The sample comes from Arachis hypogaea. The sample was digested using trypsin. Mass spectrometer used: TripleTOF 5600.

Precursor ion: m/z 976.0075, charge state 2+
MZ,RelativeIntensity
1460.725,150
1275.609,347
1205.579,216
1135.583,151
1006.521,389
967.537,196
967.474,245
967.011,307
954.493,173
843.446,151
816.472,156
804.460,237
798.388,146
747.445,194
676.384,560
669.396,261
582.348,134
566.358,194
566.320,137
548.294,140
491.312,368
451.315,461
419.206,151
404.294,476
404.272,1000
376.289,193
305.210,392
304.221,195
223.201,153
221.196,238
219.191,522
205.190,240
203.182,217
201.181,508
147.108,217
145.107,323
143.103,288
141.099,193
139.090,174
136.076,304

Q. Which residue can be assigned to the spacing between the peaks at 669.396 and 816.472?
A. The difference is 147.076, which corresponds to phenylalanine (F), residue mass 147.068.

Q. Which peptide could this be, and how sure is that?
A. [iTRAQ8plex]-VSGQAGSDEFSMK[iTRAQ8plex] [very high]

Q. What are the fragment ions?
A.
y1: 451.315
y2: 582.348
y3: 669.396
y4: 816.472
y9: 1275.609
y11: 1460.725
b2: 491.312
b4: 676.384
b5: 747.445
b6: 804.460
b8: 1006.521
b9: 1135.583
a1: 376.289
prec-H2O++: 967.011
prec-NH3++: 967.474

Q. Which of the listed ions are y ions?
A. y1, y2, y3, y4, y9 and y11.

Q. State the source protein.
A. Major facilitator superfamily (MFS) profile domain-containing protein (Ahy_A06g030758, A0A445CXA7), residues 210 to 222 (not unique: other genes encoding it, 1).

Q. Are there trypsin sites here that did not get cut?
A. Count: 0.